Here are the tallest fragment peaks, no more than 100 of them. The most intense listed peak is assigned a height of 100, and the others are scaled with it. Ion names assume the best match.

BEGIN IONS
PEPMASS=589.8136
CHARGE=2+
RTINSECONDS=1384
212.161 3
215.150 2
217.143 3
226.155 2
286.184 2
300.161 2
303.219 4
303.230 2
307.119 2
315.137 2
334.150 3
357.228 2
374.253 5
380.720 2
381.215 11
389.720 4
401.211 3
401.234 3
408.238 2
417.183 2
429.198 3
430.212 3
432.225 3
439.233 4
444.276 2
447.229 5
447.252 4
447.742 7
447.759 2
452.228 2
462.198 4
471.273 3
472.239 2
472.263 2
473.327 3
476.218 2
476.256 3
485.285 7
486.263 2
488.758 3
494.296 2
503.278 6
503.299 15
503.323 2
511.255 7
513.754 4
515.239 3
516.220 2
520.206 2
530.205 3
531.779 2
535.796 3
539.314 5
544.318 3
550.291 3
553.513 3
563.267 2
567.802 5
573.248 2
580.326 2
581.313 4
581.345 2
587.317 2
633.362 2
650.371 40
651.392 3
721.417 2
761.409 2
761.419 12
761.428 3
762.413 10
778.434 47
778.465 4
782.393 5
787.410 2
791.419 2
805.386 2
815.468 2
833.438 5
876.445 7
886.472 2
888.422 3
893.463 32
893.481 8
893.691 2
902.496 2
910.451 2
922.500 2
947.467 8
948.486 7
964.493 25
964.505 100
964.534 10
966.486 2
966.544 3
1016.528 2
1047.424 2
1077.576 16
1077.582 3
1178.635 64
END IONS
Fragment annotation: b3 286.18; internal-LAD 300.16; y2 303.22; internal-ADQ 315.14; y3-NH3 357.23; y3 374.25; y6-H2O++ 380.72; y6++ 389.72; b4 401.21; y7++ 447.23; internal-QFEA 476.22; internal-FEAK 476.26; y4-H2O 485.29; y4-NH3 486.26; y4 503.30; b5-H2O 511.26; parent-NH3++ 581.31; y5 650.37; y6-NH3 761.41; y6 778.43; b7 805.39; y7-NH3 876.45; y7 893.46; y8-NH3 947.47; y8 964.49; y9 1077.58; parent 1178.64
Match: TLADQFEAKR [0.99]
Molecular formula: C51H83N15O17
Theoretical neutral mass: 1177.6091 Da
Intensity explained: 48%
Cleavages seen: 8 of 9
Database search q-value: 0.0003
Measured neutral mass: 1177.613 Da
Order taken from the database: K9-R10

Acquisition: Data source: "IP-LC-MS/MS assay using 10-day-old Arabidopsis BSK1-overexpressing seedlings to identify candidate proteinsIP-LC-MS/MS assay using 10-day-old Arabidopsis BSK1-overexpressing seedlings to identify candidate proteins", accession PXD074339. Sample from Arabidopsis thaliana. Recorded for this sample: material: seedlings; time: 10 days; extract: anti-GFP immunoprecipitation. Digested with trypsin. Instrument = timsTOF Pro; fragmentation = CID.